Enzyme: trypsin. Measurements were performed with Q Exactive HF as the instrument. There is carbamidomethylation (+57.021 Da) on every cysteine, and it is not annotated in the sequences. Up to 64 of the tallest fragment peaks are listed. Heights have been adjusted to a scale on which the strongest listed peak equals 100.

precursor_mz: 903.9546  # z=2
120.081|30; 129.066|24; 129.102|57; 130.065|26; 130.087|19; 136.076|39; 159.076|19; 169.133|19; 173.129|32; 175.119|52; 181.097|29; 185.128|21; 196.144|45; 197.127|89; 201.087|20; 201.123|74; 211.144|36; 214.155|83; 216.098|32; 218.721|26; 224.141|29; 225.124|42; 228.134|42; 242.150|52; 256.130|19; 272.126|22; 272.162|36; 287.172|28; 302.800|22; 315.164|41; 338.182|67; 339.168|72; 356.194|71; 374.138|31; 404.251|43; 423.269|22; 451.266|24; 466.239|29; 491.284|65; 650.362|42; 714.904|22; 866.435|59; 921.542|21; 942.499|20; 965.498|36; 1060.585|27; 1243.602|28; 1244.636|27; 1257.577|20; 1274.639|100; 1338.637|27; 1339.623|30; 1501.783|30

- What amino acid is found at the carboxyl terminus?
  R, arginine.

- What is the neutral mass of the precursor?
  First m/z − 1.00728, then × 2: 1805.895 Da.

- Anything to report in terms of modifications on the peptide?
  Yes: oxidation on M6.

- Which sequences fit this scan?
  1) QINLPM[Oxidation]EVSEAIYQR [99%]

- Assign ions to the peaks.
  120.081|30 none; 129.066|24 none; 129.102|57 none; 130.065|26 none; 130.087|19 none; 136.076|39 immonium Y; 159.076|19 none; 169.133|19 none; 173.129|32 none; 175.119|52 y1; 181.097|29 none; 185.128|21 none; 196.144|45 none; 197.127|89 none; 201.087|20 none; 201.123|74 none; 211.144|36 none; 214.155|83 a2; 216.098|32 none; 218.721|26 none; 224.141|29 b2-18; 225.124|42 b2-17; 228.134|42 none; 242.150|52 b2; 256.130|19 none; 272.126|22 none; 272.162|36 none; 287.172|28 none; 302.800|22 none; 315.164|41 none; 338.182|67 b3-18; 339.168|72 b3-17; 356.194|71 b3; 374.138|31 int(PM[Oxidation]E); 404.251|43 none; 423.269|22 none; 451.266|24 b4-18; 466.239|29 y3; 491.284|65 none; 650.362|42 y5; 714.904|22 none; 866.435|59 y7; 921.542|21 none; 942.499|20 none; 965.498|36 y8; 1060.585|27 none; 1243.602|28 none; 1244.636|27 none; 1257.577|20 none; 1274.639|100 y11-64; 1338.637|27 y11; 1339.623|30 none; 1501.783|30 none

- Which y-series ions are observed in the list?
  y1, y3, y5, y7, y8 and y11.

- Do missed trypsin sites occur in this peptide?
  No missed cleavages.